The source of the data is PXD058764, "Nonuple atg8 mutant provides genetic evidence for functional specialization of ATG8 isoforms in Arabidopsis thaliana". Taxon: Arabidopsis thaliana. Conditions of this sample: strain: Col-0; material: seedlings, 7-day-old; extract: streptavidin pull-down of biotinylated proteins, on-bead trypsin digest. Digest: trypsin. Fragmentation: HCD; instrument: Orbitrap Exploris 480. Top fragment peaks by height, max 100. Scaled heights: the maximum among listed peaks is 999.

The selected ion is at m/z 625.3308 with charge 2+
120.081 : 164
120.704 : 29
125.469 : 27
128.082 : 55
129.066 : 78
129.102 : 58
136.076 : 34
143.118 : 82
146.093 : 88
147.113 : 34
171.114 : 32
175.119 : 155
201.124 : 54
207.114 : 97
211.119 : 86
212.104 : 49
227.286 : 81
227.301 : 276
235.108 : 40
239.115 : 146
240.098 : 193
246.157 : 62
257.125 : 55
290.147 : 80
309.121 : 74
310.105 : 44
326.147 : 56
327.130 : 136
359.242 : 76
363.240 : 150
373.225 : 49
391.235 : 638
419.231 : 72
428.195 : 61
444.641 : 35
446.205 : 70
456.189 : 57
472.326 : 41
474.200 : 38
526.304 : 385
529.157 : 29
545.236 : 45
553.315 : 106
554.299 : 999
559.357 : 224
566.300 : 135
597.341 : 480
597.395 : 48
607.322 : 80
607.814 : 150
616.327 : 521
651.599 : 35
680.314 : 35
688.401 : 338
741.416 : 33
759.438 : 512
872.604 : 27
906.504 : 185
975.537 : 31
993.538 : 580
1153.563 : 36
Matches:
#1 QQSFAESILAR [secure, 99%]
Modified residues: none
Mass error: +0.6 ppm
Matched intensity: 43%
Bonds covered: 9 of 10
Protein: Glycerol-3-phosphate acyltransferase 9 (GPAT9, Q8GWG0)
Position in protein: 362-372
Fragment matches:
ion	m/z
y9	993.538
precursor-18^2	616.327
y7	759.438
y6	688.401
y5	559.357
b2-17	240.098
y8	906.504
Imm-F	120.081
y1	175.119
b2-18	239.115
b3-17	327.130
int SF-28	207.114
y3	359.242
y2	246.157
b3-18	326.147
b2	257.125
int SI	201.124
b5-17	545.236
y4	472.326
int SF	235.108
b4-17	474.200
y9-18	975.537